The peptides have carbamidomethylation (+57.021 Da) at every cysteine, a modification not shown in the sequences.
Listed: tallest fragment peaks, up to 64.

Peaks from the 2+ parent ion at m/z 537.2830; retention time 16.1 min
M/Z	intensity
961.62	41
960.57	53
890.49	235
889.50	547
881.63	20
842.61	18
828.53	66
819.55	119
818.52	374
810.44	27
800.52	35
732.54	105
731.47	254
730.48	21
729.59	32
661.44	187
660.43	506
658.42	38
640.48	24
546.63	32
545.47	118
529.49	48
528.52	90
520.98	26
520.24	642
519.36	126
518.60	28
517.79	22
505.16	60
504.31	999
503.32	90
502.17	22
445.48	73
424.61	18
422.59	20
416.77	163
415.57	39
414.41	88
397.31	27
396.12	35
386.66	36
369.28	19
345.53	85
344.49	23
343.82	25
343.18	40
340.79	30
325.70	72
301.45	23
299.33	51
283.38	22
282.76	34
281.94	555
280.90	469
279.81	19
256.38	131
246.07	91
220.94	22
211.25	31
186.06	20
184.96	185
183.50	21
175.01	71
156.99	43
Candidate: LAASADEAVAR
Reliability: high, 99%
Not ruled out: none in contention
PTMs: none
Molecular formula: C44H76N14O17
Calculated mass: 1072.5513 Da
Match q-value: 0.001
Protein match: Succinate--CoA ligase [ADP-forming] subunit beta (sucC1, A0ABM5R129)
Residues whose order the peaks leave open: A10-R11
Annotation:
mz,ion
889.50,y9
660.43,y6
818.52,y8
731.47,y7
890.49,y9 13C
661.44,y6 13C
184.96,b2
256.38,b3
819.55,y8 13C
545.47,y5
732.54,y7 13C
246.07,y2
528.52,p-H2O(2+)
414.41,b5
345.53,y3
445.48,y9(2+)
828.53,b9
960.57,y10
961.62,y10 13C
343.18,b4
658.42,b7
546.63,y5 13C
729.59,b8
810.44,b9-H2O
640.48,b7-H2O
881.63,b10-H2O

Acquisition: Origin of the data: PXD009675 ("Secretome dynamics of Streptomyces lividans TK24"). Taxonomy: Streptomyces lividans TK24. For digestion, trypsin was used. The fragments were produced by CID. The fragment scans are low resolution (about ±0.5 m/z).